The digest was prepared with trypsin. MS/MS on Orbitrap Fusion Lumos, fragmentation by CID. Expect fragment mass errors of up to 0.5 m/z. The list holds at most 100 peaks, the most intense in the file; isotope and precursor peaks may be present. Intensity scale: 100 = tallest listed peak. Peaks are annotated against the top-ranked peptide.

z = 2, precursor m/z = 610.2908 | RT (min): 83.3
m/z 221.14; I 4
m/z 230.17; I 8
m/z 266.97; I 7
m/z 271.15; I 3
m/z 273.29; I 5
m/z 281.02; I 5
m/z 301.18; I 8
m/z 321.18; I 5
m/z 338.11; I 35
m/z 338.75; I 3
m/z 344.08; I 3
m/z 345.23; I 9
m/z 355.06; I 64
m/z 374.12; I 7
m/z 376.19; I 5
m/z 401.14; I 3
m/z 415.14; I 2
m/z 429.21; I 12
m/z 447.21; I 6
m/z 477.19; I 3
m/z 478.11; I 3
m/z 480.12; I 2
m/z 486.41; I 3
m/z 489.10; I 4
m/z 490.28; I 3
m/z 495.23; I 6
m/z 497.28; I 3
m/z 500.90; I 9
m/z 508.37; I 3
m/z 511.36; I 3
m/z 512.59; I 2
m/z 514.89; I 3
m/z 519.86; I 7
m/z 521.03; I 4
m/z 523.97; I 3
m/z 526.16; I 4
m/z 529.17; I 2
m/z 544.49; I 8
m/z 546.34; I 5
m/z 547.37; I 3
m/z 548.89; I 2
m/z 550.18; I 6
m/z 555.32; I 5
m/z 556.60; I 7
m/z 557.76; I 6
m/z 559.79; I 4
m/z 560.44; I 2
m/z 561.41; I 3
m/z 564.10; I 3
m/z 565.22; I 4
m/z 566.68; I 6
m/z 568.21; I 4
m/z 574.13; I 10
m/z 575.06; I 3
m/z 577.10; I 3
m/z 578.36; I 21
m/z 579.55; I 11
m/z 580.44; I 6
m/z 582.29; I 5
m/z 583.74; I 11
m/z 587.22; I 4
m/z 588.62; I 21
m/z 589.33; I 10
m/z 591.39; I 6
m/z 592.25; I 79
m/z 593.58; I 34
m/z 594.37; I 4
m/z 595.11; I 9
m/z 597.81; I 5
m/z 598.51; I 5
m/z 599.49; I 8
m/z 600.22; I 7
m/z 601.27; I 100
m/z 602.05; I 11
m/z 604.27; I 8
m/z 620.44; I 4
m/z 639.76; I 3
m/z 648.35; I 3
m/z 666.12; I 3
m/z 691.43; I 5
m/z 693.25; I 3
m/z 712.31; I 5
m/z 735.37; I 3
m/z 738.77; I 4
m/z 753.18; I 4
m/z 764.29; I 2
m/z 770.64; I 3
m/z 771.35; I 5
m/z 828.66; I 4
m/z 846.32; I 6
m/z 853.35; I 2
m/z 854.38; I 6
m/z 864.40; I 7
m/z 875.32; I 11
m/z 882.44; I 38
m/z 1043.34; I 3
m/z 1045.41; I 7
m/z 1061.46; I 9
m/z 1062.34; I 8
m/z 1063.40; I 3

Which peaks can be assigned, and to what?
338.11: y(2) +YR, 712.31: y(6), 875.32: y(7) +Y, 345.23: b(1) +(+229.16)-D, 595.11: b(3) +YS, 666.12: b(4) +A, 753.18: b(5) +S, 882.44: b(6) +E, 1045.41: b(7) +Y, 429.21: y(7)-H2O++, 648.35: b(4)-H2O, 735.37: b(5)-H2O, 864.40: b(6)-H2O, 480.12: a(2), 601.27: parent-H2O++

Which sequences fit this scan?
1. (+229.16)-DYSASEYR - 0.99

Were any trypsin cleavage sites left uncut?
None were missed.